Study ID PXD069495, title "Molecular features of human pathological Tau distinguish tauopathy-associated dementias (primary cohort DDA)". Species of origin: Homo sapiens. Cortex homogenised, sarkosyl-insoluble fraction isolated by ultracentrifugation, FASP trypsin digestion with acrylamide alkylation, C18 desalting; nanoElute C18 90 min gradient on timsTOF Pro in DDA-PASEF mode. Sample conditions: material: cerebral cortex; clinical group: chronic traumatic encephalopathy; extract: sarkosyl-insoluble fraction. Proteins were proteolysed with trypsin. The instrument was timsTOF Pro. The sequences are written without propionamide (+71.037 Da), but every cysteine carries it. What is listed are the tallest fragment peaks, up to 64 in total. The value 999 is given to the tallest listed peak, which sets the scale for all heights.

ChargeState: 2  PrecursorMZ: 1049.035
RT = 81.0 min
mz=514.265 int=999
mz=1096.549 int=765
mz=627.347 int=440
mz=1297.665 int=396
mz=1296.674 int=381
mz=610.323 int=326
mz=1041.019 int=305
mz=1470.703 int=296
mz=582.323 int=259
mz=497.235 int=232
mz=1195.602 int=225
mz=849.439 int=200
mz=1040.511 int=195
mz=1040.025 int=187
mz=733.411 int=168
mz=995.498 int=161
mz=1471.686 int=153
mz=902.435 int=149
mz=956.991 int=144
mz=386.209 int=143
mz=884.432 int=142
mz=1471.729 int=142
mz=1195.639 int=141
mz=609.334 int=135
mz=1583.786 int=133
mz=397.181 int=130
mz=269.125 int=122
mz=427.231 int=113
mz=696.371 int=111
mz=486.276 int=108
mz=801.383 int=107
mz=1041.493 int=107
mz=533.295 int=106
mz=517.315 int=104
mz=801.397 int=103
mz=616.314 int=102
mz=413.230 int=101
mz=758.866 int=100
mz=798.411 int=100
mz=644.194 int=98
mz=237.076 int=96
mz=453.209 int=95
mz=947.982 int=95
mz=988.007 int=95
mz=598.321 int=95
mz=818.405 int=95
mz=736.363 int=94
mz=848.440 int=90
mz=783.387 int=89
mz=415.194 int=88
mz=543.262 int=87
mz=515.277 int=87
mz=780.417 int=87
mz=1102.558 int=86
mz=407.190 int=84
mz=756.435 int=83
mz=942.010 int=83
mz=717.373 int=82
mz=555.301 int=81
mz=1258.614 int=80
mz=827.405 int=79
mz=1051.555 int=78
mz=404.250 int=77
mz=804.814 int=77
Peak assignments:
- y4, 404.250
- y5 +E, 533.295
- y7 +SL, 733.411
- y8 +D, 848.440
- y9 +F, 995.498
- y10 +T, 1096.549
- y11 +V, 1195.639
- y11 2+, 598.321
- y12 +T, 1296.674
- y13 +C, 1470.703
- y14 +L, 1583.786
- b4, 415.194
- b5 +V, 514.265
- b6 +L, 627.347
- b7 +C, 801.397
- b8 +T, 902.435
- b10 +VT, 1102.558
- y5-H2O, 515.277
- y17-NH3 2+, 947.982
- b3-H2O, 269.125
- b4-H2O, 397.181
- b5-NH3, 497.235
- b6-H2O, 609.334
- b6-NH3, 610.323
- b7-H2O, 783.387
- b8-H2O, 884.432
- parent-H2O 2+, 1040.025
- parent-NH3 2+, 1040.511
- parent-NH3 2+ 13C, 1041.019
Peptide call: GQTQVLCTVTFDSLESGIK 99%
PTMs: only the fixed ones
Chemical formula: C90H149N23O32S
Monoisotopic mass: 2096.0460 Da
Backbone bonds with an ion: 11 of 18
Protein match: Polyribonucleotide nucleotidyltransferase 1, mitochondrial (PNPT1, Q8TCS8)
Residues: 389-407
Taxon: Homo sapiens
Neutral mass: 2096.055 Da